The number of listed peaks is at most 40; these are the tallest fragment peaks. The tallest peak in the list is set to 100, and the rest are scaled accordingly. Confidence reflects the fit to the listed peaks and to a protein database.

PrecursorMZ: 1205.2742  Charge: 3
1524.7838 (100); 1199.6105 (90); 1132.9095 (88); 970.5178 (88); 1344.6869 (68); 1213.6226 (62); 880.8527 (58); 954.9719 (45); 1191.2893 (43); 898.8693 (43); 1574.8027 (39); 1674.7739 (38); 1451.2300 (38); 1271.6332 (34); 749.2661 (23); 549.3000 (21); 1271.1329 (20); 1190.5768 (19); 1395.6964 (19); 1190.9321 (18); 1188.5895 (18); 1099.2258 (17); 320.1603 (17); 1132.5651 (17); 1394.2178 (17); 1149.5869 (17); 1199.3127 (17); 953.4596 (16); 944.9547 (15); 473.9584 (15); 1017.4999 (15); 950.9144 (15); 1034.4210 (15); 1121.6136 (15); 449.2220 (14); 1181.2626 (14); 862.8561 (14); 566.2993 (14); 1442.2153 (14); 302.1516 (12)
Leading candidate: FATFVFNVFDENKDGRIEFSEFIQALSVTSR, 0.90
Theoretical neutral mass: 3612.7889 Da; Precursor mass error: +3.3 ppm; Matched intensity: 55%; Bond coverage: 11 of 30; Protein: Neuronal calcium sensor 1 (NCS1, P62166); Organism: Homo sapiens
Interpreted peaks:
1524.7838 (100) = y26^2; 1199.6105 (90) = precursor-NH3^3; 1132.9095 (88) = ?; 970.5178 (88) = y17^2; 1344.6869 (68) = y23^2; 1213.6226 (62) = y21^2; 880.8527 (58) = ?; 954.9719 (45) = ?; 1191.2893 (43) = ?; 898.8693 (43) = ?; 1574.8027 (39) = ?; 1674.7739 (38) = b14; 1451.2300 (38) = y25^2; 1271.6332 (34) = y22^2+i; 749.2661 (23) = ?; 549.3000 (21) = y5; 1271.1329 (20) = y22^2; 1190.5768 (19) = ?; 1395.6964 (19) = ?; 1190.9321 (18) = ?; 1188.5895 (18) = b10; 1099.2258 (17) = ?; 320.1603 (17) = b3; 1132.5651 (17) = y29^3; 1394.2178 (17) = y24^2; 1149.5869 (17) = ?; 1199.3127 (17) = ?; 953.4596 (16) = ?; 944.9547 (15) = ?; 473.9584 (15) = ?; 1017.4999 (15) = ?; 950.9144 (15) = ?; 1034.4210 (15) = ?; 1121.6136 (15) = y10; 449.2220 (14) = b4-H2O; 1181.2626 (14) = ?; 862.8561 (14) = ?; 566.2993 (14) = b5; 1442.2153 (14) = y25-H2O^2; 302.1516 (12) = b3-H2O

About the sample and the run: The biological material was derived from Homo sapiens. Proteolysis was carried out with trypsin. Method used for fragmentation: HCD.